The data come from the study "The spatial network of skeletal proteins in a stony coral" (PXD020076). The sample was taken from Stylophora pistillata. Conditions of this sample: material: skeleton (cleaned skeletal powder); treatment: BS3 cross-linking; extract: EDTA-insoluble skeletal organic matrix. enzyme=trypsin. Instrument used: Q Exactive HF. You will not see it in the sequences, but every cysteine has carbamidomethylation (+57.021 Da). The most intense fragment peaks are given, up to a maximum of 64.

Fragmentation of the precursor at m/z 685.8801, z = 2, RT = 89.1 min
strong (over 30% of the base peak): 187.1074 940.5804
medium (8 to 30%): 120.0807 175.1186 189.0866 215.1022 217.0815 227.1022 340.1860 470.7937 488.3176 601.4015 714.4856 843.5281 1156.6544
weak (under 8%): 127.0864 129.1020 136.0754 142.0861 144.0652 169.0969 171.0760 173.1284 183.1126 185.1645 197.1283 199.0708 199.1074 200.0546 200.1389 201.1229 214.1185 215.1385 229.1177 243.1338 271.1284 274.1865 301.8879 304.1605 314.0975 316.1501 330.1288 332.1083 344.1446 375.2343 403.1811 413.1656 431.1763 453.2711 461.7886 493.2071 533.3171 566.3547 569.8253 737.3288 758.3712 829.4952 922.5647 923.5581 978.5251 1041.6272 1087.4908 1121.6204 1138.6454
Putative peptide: DVN(+0.98)TPEIILTVR, probability 99%
Chemical formula: C60H103N15O21
Intensity explained: 85%
Bond coverage: 10 of 11
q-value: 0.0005
Labelled peaks: 175.12: y1; 274.19: y2; 375.23: y3; 488.32: y4; 601.40: y5; 714.49: y6; 843.53: y7; 940.58: y8; 470.79: y8++; 1041.63: y9; 1156.65: y10; 215.10: b2; 330.13: b3; 431.18: b4; 922.56: y8-H2O; 923.56: y8-NH3; 461.79: y8-H2O++; 1138.65: y10-H2O; 569.83: y10-H2O++; 413.17: b4-H2O; 187.11: a2; 403.18: a4; 173.13: int. TV-CO; 183.11: int. TV-H2O; 189.09: int. N(+0.98)T-CO; 197.13: int. LT-H2O; 199.07: int. N(+0.98)T-H2O; 199.11: int. TP; 201.12: int. TV; 215.14: int. LT; 217.08: int. N(+0.98)T; 227.10: int. PE; 243.13: int. EI; 316.15: int. VN(+0.98)T; 340.19: int. PEI; 453.27: int. PEII; 566.35: int. PEIIL